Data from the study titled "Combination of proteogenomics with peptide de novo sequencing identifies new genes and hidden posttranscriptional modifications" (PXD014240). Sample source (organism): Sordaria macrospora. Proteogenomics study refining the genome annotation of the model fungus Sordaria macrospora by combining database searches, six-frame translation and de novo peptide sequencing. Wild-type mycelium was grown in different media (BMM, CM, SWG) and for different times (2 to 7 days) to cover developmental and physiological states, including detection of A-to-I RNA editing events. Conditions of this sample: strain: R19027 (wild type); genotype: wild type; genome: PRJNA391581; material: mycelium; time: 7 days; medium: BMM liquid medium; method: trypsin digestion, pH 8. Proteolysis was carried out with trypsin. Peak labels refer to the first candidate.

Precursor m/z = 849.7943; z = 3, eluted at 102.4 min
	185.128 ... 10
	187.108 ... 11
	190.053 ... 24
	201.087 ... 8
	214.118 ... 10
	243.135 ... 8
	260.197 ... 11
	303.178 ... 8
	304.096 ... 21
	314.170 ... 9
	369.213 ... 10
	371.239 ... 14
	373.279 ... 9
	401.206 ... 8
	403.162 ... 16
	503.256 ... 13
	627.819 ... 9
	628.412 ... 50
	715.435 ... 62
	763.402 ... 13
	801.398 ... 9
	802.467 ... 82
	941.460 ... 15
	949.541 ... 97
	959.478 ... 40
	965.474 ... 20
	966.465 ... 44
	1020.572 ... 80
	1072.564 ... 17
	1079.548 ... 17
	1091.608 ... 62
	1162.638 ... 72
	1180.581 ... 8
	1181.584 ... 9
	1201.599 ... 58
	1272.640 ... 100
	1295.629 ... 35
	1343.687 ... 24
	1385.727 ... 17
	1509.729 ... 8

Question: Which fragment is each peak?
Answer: 260.197 y2; 373.279 y3; 715.435 y7; 802.467 y8; 949.541 y9; 1020.572 y10; 1091.608 y11; 1162.638 y12; 401.206 b8++; 959.478 b10; 1072.564 b11; 1201.599 b12; 1272.640 b13; 1385.727 b14; 941.460 b10-H2O; 627.819 b13-H2O++; 1079.548 b23-NH3++; 185.128 AI internal; 201.087 AE internal; 214.118 AAA internal; 243.135 IE internal; 314.170 AIE internal; 369.213 PSAL internal

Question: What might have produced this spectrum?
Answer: NKGTAESLSAIEAIAAAFSSPSALLK - 99%